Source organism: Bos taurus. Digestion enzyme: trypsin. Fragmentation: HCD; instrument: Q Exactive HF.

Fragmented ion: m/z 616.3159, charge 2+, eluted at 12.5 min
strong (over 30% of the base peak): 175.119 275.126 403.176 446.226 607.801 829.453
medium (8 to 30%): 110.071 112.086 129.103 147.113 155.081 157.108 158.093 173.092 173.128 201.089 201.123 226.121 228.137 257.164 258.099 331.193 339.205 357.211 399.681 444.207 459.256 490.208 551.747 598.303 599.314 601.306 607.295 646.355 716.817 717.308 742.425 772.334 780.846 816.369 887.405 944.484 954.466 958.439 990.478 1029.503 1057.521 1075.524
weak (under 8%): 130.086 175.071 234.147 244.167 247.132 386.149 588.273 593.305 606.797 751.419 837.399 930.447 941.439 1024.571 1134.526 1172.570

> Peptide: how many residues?
12 residues long.

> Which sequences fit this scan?
RMDSPASAAAVR 99%

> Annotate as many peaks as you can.
175.119 is y1+, 742.425 is y8+, 829.453 is y9+, 944.484 is y10+, 1075.524 is y11+, 403.176 is b3+, 490.208 is b4+, 816.369 is b8+, 887.405 is b9+, 444.207 is b9++, 958.439 is b10+, 1057.521 is b11+, 157.108 is y1-H2O+, 158.093 is y1-NH3+, 257.164 is y2-NH3+, 386.149 is b3-NH3+, 399.681 is b8-H2O++, 930.447 is a10+, 607.801 is precursor-NH3++, 112.086 is Imm-R-NH3

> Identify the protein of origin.
Aldo-keto reductase family 7 member A2 (AKR7A2, A0AAA9S338), residues 169 to 180.